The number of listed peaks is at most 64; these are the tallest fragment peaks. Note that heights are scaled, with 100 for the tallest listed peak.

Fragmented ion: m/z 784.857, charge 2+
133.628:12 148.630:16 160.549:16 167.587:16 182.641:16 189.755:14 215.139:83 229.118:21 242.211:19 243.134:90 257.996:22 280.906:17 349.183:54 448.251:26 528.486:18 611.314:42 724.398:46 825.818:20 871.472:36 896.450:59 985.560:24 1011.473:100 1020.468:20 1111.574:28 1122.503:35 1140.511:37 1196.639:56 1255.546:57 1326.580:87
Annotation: 349.183 y3 +SSR; 448.251 y4 +V; 611.314 y5 +Y; 724.398 y6 +L; 896.450 y8 +GD; 1011.473 y9 +D; 1140.511 y10 +E; 1255.546 y11 +D; 1326.580 y12 +A; 243.134 b2 +IE; 1122.503 y10-H2O; 215.139 a2; 229.118 int DL
Top candidate: IEADEDGDLYVSSR - 99%
Mods: none | Bond coverage: 9 of 13 | Protein match: Hypothetical lipoprotein (Fjoh_1874, A5FIR7)

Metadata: Source organism: Flavobacterium johnsoniae UW101. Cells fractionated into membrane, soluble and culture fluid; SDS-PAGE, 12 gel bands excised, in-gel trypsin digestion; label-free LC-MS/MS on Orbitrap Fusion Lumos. Experimental condition: strain: UW101; extract: SDS-PAGE gel bands, trypsin digest. Proteolysis was carried out with trypsin. Which instrument? Orbitrap Fusion Lumos.